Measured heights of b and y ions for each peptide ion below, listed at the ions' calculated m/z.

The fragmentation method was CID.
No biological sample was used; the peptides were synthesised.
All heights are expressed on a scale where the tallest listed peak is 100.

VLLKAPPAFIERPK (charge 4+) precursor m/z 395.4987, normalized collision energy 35
147.113 ... 1 <y1>; 213.160 ... 9 <b2>; 311.718 ... 4 <b6(2+)>; 321.700 ... 1 <y5(2+)>;
352.206 ... 8 <y9(3+)>; 360.244 ... 2 <b7(2+)>; 375.885 ... 3 <y10(3+)>; 418.584 ... 3 <y11(3+)>;
430.753 ... 4 <y7(2+)>; 454.339 ... 1 <b4>; 456.278 ... 100 <y12(3+)>; 479.279 ... 20 <y8(2+)>;
493.973 ... 12 <y13(3+)>; 525.376 ... 2 <b5>; 527.806 ... 3 <y9(2+)>; 529.309 ... 5 <y4>;
563.324 ... 12 <y10(2+)>; 627.372 ... 2 <y11(2+)>; 642.393 ... 1 <y5>

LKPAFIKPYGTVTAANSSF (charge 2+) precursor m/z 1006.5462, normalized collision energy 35
454.193 ... 2 <y4>; 525.230 ... 4 <y5>; 557.345 ... 13 <b5>; 558.334 ... 3 <b10(2+)>;
596.267 ... 3 <y6>; 670.429 ... 15 <b6>; 671.836 ... 3 <y13(2+)>; 697.315 ... 8 <y7>;
708.916 ... 1 <b13(2+)>; 744.435 ... 3 <b14(2+)>; 779.953 ... 12 <b15(2+)>; 796.384 ... 3 <y8>;
798.524 ... 20 <b7>; 801.912 ... 3 <y15(2+)>; 836.975 ... 21 <b16(2+)>; 880.491 ... 17 <b17(2+)>;
885.957 ... 100 <y17(2+)>; 897.431 ... 3 <y9>; 924.007 ... 33 <b18(2+)>; 950.004 ... 2 <y18(2+)>;
954.453 ... 3 <y10>; 1058.640 ... 6 <b9>; 1115.661 ... 2 <b10>; 1117.516 ... 2 <y11>;
1214.569 ... 42 <y12>; 1216.709 ... 7 <b11>; 1315.777 ... 22 <b12>; 1342.664 ... 22 <y13>;
1416.825 ... 13 <b13>; 1455.748 ... 9 <y14>; 1487.862 ... 19 <b14>; 1558.899 ... 14 <b15>;
1602.816 ... 5 <y15>; 1673.853 ... 2 <y16>; 1770.906 ... 14 <y17>

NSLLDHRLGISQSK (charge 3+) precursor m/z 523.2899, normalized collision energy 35
202.082 ... 6 <b2>; 315.166 ... 17 <b3>; 418.722 ... 10 <b7(2+)>; 428.250 ... 5 <b4>;
444.767 ... 11 <y8(2+)>; 449.235 ... 4 <y4>; 475.264 ... 9 <b8(2+)>; 503.775 ... 8 <b9(2+)>;
513.296 ... 96 <y9(2+)>; 543.277 ... 4 <b5>; 560.317 ... 2 <b10(2+)>; 562.320 ... 6 <y5>;
570.810 ... 42 <y10(2+)>; 603.833 ... 2 <b11(2+)>; 619.341 ... 9 <y6>; 627.352 ... 100 <y11(2+)>;
667.862 ... 5 <b12(2+)>; 680.336 ... 2 <b6>; 683.894 ... 90 <y12(2+)>; 711.378 ... 10 <b13(2+)>;
727.410 ... 15 <y13(2+)>; 732.425 ... 28 <y7>

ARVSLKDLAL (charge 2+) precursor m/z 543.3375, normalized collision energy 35
203.139 ... 20 <y2>; 228.146 ... 10 <b2>; 316.223 ... 3 <y3>; 327.214 ... 8 <b3>;
328.216 ... 5 <b6(2+)>; 385.730 ... 56 <b7(2+)>; 414.246 ... 18 <b4>; 442.272 ... 95 <b8(2+)>;
477.790 ... 100 <b9(2+)>; 527.330 ... 61 <b5>; 559.345 ... 5 <y5>; 655.425 ... 57 <b6>;
672.429 ... 2 <y6>; 770.452 ... 41 <b7>; 858.529 ... 5 <y8>; 883.536 ... 18 <b8>;
954.573 ... 3 <b9>

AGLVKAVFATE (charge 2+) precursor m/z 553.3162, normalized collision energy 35
242.150 ... 7 <b3>; 249.108 ... 32 <y2>; 320.145 ... 16 <y3>; 341.218 ... 12 <b4>;
429.266 ... 5 <b9(2+)>; 467.214 ... 74 <y4>; 469.313 ... 6 <b5>; 479.790 ... 36 <b10(2+)>;
489.287 ... 8 <y9(2+)>; 517.798 ... 6 <y10(2+)>; 540.350 ... 7 <b6>; 566.282 ... 6 <y5>;
637.319 ... 9 <y6>; 639.419 ... 100 <b7>; 765.414 ... 21 <y7>; 786.487 ... 33 <b8>;
857.524 ... 58 <b9>; 864.483 ... 10 <y8>; 958.572 ... 36 <b10>